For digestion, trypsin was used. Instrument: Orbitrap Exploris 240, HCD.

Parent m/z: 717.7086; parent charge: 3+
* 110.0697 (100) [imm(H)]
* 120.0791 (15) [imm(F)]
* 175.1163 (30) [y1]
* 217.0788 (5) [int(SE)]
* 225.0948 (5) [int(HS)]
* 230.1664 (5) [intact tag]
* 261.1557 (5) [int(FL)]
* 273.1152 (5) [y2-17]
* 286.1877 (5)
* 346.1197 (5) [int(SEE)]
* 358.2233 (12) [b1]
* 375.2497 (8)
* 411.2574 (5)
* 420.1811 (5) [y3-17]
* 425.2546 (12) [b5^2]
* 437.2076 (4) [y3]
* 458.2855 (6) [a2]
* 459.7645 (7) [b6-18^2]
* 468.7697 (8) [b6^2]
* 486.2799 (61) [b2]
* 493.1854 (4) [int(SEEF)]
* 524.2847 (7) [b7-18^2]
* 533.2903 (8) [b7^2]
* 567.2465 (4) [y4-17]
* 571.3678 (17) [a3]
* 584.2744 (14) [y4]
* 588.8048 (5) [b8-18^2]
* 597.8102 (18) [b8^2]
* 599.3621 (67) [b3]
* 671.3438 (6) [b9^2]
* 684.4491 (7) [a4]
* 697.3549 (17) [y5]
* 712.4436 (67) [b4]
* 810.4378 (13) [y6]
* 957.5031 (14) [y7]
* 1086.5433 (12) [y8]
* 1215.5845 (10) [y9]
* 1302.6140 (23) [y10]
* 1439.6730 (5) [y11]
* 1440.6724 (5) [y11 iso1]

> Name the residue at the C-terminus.
R = arginine.

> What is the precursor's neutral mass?
2150.104 Da [(m/z − 1.00728) × 3].

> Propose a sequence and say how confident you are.
(+229.16)-QQILHSEEFLIFFDR (99%)

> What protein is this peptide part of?
Cytoplasmic dynein 1 intermediate chain 1 (Dync1i1, O88485), residues 205 to 219.

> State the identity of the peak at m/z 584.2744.
The annotation at m/z 584.2744 is y4, which stands for the last 4 residues (FFDR), charge 1+.

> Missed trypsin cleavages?
No missed sites.

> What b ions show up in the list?
b1, b2, b3, b4, b5, b6, b7, b8 and b9.